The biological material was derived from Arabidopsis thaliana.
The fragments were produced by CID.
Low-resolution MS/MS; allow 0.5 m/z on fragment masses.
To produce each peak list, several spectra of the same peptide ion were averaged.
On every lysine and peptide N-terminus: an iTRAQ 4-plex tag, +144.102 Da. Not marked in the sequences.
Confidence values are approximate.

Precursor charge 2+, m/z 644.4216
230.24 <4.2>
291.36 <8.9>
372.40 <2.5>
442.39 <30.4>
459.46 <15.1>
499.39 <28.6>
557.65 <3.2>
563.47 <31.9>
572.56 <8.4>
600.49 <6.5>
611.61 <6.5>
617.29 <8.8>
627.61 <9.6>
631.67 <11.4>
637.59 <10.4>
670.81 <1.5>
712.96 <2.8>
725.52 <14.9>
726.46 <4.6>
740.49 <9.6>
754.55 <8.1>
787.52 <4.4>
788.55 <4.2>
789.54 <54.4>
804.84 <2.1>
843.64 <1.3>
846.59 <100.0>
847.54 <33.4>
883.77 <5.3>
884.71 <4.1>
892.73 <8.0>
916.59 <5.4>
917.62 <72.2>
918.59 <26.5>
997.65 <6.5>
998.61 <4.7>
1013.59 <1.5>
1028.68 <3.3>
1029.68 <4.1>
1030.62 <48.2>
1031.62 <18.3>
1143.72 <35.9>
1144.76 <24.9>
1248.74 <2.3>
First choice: IIAGPEKK
Estimated probability: 99%
Formula: C51[13C]9H106N13[15N]3O14; Backbone bonds with an ion: 6 of 7
Peaks accounted for: 230.24 [a1] | 291.36 [y1] | 442.39 [b3] | 459.46 [y6(2+)] | 499.39 [b4] | 563.47 [y2] | 725.52 [b6] | 726.46 [b6 iso1] | 789.54 [y4] | 846.59 [y5] | 847.54 [y5 iso1] | 917.62 [y6] | 918.59 [y6 iso1] | 997.65 [b7] | 998.61 [b7 iso1] | 1013.59 [y7-NH3] | 1030.62 [y7] | 1031.62 [y7 iso1]